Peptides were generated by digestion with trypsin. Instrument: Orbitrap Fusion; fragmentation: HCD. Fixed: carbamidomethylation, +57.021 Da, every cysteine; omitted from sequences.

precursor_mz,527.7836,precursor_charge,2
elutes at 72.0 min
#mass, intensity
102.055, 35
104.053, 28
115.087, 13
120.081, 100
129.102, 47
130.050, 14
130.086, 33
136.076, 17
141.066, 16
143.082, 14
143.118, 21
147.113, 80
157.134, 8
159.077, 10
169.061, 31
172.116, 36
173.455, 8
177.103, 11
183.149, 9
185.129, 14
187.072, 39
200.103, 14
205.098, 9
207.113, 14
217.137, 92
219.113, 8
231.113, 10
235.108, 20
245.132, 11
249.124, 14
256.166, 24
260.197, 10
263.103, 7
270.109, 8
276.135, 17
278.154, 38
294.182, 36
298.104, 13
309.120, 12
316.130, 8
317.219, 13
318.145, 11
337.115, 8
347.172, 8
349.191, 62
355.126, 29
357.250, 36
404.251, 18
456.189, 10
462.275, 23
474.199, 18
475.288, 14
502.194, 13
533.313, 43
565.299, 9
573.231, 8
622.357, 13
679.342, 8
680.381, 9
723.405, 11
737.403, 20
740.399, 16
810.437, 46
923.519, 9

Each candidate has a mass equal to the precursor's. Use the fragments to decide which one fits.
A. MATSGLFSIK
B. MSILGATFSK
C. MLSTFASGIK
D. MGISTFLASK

Answer: C
Counting the matched b and y ions gives 3 for A, 3 for B, 10 for C and 2 for D.

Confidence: 0.99
Assignments:
m/z 104.05: immonium M
m/z 120.08: immonium F
m/z 129.10: y1-H2O
m/z 130.09: y1-NH3
m/z 147.11: y1
m/z 217.14: a2
m/z 245.13: b2
m/z 260.20: y2
m/z 317.22: y3
m/z 404.25: y4
m/z 475.29: y5
m/z 622.36: y6
m/z 723.41: y7
m/z 810.44: y8
m/z 923.52: y9